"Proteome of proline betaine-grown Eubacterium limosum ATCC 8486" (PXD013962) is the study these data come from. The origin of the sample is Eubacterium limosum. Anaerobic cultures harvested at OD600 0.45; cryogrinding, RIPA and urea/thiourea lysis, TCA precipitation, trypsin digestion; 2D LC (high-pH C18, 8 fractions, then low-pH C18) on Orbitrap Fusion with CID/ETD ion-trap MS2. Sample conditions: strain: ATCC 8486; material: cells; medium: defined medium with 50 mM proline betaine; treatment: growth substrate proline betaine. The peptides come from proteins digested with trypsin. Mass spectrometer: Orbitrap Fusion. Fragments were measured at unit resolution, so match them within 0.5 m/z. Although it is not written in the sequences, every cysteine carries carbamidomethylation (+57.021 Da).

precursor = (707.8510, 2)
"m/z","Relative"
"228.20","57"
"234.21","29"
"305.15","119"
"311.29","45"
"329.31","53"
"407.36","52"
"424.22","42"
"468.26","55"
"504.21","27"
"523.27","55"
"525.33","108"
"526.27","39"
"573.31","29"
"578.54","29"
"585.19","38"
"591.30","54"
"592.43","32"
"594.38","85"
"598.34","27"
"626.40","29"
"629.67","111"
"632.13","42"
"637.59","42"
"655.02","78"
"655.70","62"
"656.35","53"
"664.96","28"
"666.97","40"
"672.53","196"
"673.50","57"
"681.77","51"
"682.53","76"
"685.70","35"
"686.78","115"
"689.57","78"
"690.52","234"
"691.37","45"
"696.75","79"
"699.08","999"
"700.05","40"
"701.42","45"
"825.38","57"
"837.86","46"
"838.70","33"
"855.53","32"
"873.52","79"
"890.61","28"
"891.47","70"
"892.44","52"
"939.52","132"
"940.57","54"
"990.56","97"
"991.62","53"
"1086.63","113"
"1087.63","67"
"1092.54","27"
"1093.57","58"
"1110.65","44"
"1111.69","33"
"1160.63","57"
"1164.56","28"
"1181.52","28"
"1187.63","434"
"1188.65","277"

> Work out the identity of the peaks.
y2 234.21, y3 305.15, y4 468.26, y5 525.33, y8 825.38, y9 939.52, y10 1086.63, y11 1187.63, y11 2+ 594.38, b2 228.20, b3 329.31, b8 890.61, b10 1110.65, b11 1181.52, b3-H2O 311.29, b5-NH3 573.31, b8-NH3 873.52, b10-H2O 1092.54, b10-NH3 1093.57, b11-NH3 1164.56, precursor-H2O 2+ 699.08, y5 13C 526.27, y9 13C 940.57, y10 13C 1087.63, b10 13C 1111.69, y11 13C 1188.65

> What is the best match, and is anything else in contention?
VQTFNNSVGYASK (99%)

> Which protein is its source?
Type I-B CRISPR-associated protein Cas5 (B2M23_03895, A0AAC9QS55), residues 85 to 97; number of other genes with the same peptide: 2.

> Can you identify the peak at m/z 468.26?
Peak m/z 468.26 -> y4: the last 4 residues (YASK), charge 1+.

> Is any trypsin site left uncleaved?
The peptide contains none.

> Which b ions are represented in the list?
b2, b3, b8, b10 and b11.